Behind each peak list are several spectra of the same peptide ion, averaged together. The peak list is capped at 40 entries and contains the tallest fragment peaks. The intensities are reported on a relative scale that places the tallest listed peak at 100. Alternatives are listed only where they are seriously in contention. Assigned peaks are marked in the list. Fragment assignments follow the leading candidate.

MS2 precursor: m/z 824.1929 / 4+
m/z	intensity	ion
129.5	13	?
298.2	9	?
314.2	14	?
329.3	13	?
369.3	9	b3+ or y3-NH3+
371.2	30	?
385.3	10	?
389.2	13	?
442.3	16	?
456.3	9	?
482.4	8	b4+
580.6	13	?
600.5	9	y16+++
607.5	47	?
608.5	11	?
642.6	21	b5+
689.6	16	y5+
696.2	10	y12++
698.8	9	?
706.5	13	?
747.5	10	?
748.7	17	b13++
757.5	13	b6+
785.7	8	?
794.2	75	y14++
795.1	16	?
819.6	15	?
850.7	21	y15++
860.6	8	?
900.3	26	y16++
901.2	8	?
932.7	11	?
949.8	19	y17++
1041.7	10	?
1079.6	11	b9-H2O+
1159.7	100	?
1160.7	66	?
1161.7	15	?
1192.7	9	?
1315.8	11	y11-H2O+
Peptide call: RVILC[Carbamidomethyl]DKPDADIVVLPVGTPVTMDFRPNR
Reliability: good, 90%
Molecular formula: C145H241N41O42S2; Intensity explained: 35%; Order not fixed by the main ion series: R1-L4, K7-I12, P16-V17, G18-D24, F25-R29

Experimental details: Taxon: Zea mays. Fragmentation used: HCD. Expect fragment mass errors of up to 0.5 m/z.